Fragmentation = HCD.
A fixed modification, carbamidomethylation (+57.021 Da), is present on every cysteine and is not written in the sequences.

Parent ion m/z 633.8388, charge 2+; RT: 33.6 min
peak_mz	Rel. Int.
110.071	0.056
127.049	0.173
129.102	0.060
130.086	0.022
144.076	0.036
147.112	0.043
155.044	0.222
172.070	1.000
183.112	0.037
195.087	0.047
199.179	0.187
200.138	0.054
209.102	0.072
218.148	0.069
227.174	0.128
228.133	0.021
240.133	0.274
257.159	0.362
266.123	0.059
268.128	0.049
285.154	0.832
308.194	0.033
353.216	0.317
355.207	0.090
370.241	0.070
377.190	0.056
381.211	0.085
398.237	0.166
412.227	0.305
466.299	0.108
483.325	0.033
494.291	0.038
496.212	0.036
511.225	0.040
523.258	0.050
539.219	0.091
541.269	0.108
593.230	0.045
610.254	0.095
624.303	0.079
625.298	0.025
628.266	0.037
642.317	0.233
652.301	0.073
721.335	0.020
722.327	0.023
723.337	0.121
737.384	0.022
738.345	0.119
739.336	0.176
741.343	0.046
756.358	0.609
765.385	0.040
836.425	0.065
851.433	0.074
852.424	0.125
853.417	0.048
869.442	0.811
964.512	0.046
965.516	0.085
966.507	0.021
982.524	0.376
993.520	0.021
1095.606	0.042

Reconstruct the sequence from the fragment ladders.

A neutral mass of 1265.663 Da follows from the precursor at m/z 633.8388 with charge 2+.

With water plus a proton (19.018) as the starting point, the y ladder from the C-terminus reads:
y1 147.112: +128.094 = K
y2 218.148: +71.036 = A
y3 355.207: +137.059 = H
y4 412.227: +57.020 = G
y5 541.269: +129.042 = E
y6 642.317: +101.048 = T
y7 756.358: +114.041 = N
y8 869.442: +113.084 = L/I
y9 982.524: +113.082 = L/I
y10 1095.606: +113.082 = L/I
Final y -> MH+: 171.06 = a gap, perhaps G + N

b ladder, starting at 1.007 for a proton, read from the N-terminus:
b2 172.070: +171.063 = a gap, perhaps G + N
b3 285.154: +113.084 = L/I
b4 398.237: +113.083 = L/I

From these steps alone: {171.063}LLLNTEGHAK. Leu and Ile weigh the same, so both are written L.

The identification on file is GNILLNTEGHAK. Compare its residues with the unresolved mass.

GN accounts for the 171.063 gap (calc. 171.064).
Calculated mass 1265.673 Da; observed 1265.663 Da.

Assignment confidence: very high
Identified fragments:
172.070 b2
285.154 b3
869.442 y8
756.358 y7
982.524 y9
257.159 a3
412.227 y4
642.317 y6
155.044 b2-NH3
199.179 int. IL-CO
739.336 y7-NH3
398.237 b4
227.174 int. IL
738.345 y7-H2O
541.269 y5
355.207 y3
381.211 b4-NH3
624.303 y6-H2O
851.433 y8-H2O
209.102 int. HA
370.241 a4
218.148 y2
129.102 y1-H2O
266.123 int. GHA
110.071 imm(H)
200.138 y2-H2O
523.258 y5-H2O
268.128 b3-NH3
195.087 int. GH
964.512 y9-H2O
147.112 y1
1095.606 y10
494.291 b5-NH3
144.076 a2
130.086 y1-NH3
228.133 int. NI